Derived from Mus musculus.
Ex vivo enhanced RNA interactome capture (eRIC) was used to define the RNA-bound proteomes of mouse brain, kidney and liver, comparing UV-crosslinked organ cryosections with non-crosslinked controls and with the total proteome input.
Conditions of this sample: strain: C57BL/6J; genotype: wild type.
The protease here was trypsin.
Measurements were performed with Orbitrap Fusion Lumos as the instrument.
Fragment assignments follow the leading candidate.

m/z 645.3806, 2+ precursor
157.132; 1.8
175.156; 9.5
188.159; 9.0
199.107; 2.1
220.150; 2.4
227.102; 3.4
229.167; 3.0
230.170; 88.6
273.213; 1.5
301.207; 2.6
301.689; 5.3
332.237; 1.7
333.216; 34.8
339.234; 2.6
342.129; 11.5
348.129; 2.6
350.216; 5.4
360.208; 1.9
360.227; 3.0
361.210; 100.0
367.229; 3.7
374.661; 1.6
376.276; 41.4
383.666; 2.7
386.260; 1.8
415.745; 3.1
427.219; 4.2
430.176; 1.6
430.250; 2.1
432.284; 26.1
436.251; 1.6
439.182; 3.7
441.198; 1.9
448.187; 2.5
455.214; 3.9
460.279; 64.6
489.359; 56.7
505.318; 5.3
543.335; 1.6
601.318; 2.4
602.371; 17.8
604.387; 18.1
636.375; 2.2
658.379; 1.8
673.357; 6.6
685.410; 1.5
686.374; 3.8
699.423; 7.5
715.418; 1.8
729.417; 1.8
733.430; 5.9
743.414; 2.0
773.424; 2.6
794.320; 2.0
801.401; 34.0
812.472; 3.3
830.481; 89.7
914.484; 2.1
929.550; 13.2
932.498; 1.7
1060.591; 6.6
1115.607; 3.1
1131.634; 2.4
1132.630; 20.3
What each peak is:
ion	m/z
y1 +K[TMT6plex]	376.28
y2 +I	489.36
y3 +D	604.39
y4 +E	733.43
y5 +P	830.48
y5++	415.75
y6 +V	929.55
b1 +[TMT6plex]-M	361.21
b2 +V	460.28
b4 +PE	686.37
b5 +D	801.40
b6 +I	914.48
y4-H2O	715.42
y5-H2O	812.47
a1	333.22
a2	432.28
a4	658.38
precursor-H2O++	636.38
int(PE-CO)	199.11
int(PE)	227.10
int(PED)	342.13
int(VPED)	441.20
int(PEDI)	455.21
tag ion	230.17
Possible peptides: {"[TMT6plex]-MVPEDIK[TMT6plex]": "high"}
PTMs: a TMT 6/10/11-plex tag on the N-terminus and a TMT 6/10/11-plex tag on K7 | Theoretical neutral mass: 1288.7467 Da | Precursor mass error: -0.0 ppm | Backbone bonds with an ion: 6 of 6 | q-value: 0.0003 | Protein: Putative helicase MOV-10 (Mov10, P23249) | Species: Mus musculus | Neutral mass: 1288.747 Da